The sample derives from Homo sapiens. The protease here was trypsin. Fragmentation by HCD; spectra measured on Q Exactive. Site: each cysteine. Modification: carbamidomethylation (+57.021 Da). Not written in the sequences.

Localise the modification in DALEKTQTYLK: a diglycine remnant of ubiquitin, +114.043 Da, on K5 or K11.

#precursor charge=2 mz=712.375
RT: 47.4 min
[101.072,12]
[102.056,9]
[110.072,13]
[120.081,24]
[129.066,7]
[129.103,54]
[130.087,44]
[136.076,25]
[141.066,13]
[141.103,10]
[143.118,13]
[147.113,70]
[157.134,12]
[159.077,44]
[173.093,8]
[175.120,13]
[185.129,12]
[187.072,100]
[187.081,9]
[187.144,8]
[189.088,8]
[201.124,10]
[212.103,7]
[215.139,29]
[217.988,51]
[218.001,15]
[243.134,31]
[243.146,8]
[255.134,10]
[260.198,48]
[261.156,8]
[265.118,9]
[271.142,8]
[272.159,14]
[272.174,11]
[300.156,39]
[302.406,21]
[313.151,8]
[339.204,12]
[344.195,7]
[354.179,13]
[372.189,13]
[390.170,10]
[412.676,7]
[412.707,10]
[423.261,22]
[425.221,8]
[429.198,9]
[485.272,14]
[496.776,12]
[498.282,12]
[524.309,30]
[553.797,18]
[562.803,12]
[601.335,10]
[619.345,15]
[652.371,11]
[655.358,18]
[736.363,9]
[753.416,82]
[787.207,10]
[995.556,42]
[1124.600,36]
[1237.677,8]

The site of modification is K5; the peptide is DALEK[GG]TQTYLK. It is K5, and not K11, that fits y1 at 147.113, y2 at 260.198 and y6 at 753.416.

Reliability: very high
Annotated peaks: 187.072 b2, 753.416 y6, 147.113 y1, 129.103 y1-18, 260.198 y2, 159.077 a2, 130.087 y1-17, 995.556 y7, 300.156 b3, 1124.600 y8, 243.134 internal-LE, 524.309 y4, 215.139 internal-LE-28, 136.076 Imm-Y, 423.261 y3, 553.797 y8-18^2+, 619.345 y9^2+, 485.272 internal-LEK[GG], 272.159 a3, 372.189 internal-EK[GG], 354.179 internal-EK[GG]-18, 101.072 Imm-Q, 498.282 y7^2+, 157.134 internal-AL-28, 562.803 y8^2+, 185.129 internal-AL, 652.371 y5, 429.198 b4, 102.056 Imm-E, 265.118 internal-TY, 1237.677 y9, 344.195 internal-K[GG]T